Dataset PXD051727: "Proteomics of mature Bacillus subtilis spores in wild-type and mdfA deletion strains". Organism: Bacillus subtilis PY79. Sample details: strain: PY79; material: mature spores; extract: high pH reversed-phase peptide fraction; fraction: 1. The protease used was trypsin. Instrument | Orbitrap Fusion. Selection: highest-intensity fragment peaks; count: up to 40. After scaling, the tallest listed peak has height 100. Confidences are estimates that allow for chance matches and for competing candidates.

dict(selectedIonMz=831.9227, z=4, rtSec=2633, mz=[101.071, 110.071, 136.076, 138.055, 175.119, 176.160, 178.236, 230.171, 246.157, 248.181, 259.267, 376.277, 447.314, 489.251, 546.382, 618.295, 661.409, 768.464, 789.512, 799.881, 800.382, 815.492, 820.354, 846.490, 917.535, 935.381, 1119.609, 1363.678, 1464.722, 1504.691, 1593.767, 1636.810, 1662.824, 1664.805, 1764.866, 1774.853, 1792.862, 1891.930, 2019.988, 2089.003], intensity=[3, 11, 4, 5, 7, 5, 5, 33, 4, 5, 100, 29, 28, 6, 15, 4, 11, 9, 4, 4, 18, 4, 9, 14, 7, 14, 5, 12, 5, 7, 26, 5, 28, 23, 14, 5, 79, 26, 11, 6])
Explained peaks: y1 = 376.277 | y2 = 447.314 | y3 = 546.382 | y4 = 661.409 | y6 = 846.490 | y7 = 917.535 | b3 = 489.251 | b4 = 618.295 | b6 = 820.354 | b7 = 935.381 | b9 = 1363.678 | b10 = 1464.722 | b11 = 1593.767 | b12 = 1664.805 | b13 = 1792.862 | b14 = 1891.930 | b15 = 2019.988 | b13-H2O = 1774.853 | b16-H2O = 2089.003 | a12 = 1636.810 | a13 = 1764.866 | imm(Q) = 101.071 | cleaved tag = 230.171
Proposed peptide: (tmt)-GSDESDDAK(tmt)TEAQVQSTAEAGQDVAK(tmt)
Match probability: 99%
Runners-up: none
Theoretical neutral mass: 3323.6573 Da; Precursor error: +1.3 ppm; Bond coverage: 17 of 25; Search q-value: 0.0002; Protein match: Dihydrolipoyllysine-residue acetyltransferase component of pyruvate dehydrogenase complex (pdhC, P21883); Location: 88-113; Measured neutral mass: 3323.662 Da